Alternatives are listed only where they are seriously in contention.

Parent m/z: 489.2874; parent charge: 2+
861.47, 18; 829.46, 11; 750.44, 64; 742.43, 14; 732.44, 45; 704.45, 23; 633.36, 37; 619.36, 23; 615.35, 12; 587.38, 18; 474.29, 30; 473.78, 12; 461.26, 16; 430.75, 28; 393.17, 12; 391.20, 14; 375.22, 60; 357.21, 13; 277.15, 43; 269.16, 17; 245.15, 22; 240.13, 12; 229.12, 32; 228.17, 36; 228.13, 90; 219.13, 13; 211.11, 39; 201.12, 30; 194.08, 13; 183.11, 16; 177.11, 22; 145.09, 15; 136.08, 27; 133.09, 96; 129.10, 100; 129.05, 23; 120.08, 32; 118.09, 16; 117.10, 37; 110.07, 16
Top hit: VQYLVKEV - 99%
PTMs: none
Error: +0.9 ppm
Intensity explained: 44%
Cleavages seen: 5 of 7
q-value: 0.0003
From protein: Ankyrin repeat and KH domain-containing protein 1 (ANKHD1, Q8IWZ3)
Measured neutral mass: 976.560 Da
Fragment ions: y1 +V = 118.09, y3 +KE = 375.22, y4 +V = 474.29, y5 +L = 587.38, y6 +Y = 750.44, b2 +VQ = 228.13, b3 +Y = 391.20, b7²⁺ = 430.75, y2-H2O = 229.12, y3-H2O = 357.21, y7-NH3 = 861.47, b2-NH3 = 211.11, internal-VK = 228.17, internal-YL = 277.15, immonium Y = 136.08

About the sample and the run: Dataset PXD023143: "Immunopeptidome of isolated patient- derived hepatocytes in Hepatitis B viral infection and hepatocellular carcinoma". Sample: Homo sapiens. Recorded for this sample: extract: HLA-I bound peptides (immunoprecipitation). The peptides were analyzed without enzymatic digestion. Instrument used: Orbitrap Fusion Lumos. Fragmentation used: HCD.